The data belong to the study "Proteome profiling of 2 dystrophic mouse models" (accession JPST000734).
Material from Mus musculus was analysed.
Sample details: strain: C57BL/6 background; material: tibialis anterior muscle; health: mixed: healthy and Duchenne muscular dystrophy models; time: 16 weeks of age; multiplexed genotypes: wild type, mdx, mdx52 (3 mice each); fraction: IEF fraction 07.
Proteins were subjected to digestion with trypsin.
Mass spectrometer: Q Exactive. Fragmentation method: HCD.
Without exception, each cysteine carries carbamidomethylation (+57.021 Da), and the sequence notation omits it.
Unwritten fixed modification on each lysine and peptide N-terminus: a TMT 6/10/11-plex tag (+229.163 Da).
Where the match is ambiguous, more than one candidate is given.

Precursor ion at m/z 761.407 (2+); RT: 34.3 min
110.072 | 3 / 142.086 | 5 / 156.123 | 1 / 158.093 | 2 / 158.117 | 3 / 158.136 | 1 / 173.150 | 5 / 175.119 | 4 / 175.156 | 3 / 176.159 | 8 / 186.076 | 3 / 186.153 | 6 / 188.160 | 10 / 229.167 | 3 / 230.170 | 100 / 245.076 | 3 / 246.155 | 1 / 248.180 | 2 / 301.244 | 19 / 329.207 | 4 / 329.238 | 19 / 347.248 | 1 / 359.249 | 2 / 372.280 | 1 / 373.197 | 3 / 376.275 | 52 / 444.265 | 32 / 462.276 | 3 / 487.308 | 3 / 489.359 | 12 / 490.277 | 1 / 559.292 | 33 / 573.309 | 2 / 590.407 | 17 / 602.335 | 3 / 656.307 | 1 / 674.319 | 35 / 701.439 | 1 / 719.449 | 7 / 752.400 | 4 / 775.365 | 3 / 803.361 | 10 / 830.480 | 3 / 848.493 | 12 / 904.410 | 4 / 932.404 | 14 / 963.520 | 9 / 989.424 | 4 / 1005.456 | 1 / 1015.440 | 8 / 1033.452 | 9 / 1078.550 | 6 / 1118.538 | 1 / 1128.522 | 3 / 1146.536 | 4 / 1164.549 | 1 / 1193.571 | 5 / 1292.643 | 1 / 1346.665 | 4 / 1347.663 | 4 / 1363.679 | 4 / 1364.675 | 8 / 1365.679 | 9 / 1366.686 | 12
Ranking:
1. VDDN[+0.9840]EETIK | confident
Modified residues: deamidation on N4
Molecular formula: C59[13C]8H110N12[15N]2O25
Theoretical neutral mass: 1520.7976 Da
Matched intensity: 77%
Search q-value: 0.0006
Protein match: Adenylate kinase isoenzyme 1 (Ak1, Q9R0Y5)
Organism: Mus musculus
Ion assignments: 230.170 (intact tag) | 376.275 (y(1)) | 674.319 (b(4)) | 559.292 (b(3)) | 444.265 (b(2)) | 329.238 (b(1)) | 301.244 (a(1)) | 590.407 (y(3)) | 932.404 (b(6)) | 489.359 (y(2)) | 848.493 (y(5)) | 803.361 (b(5)) | 1033.452 (b(7)) | 963.520 (y(6)) | 1015.440 (b(7)-H2O) | 719.449 (y(4)) | 1078.550 (y(7)) | 1193.571 (y(8)) | 752.400 (precursor-H2O++) | 904.410 (a(6)) | 1146.536 (b(8)) | 830.480 (y(5)-H2O) | 775.365 (a(5)) | 1128.522 (b(8)-H2O) | 245.076 (internal N[+0.9840]E) | 359.249 (y(1)-NH3) | 1118.538 (a(8)) | 656.307 (b(4)-H2O) | 1005.456 (a(7)) | 701.439 (y(4)-H2O)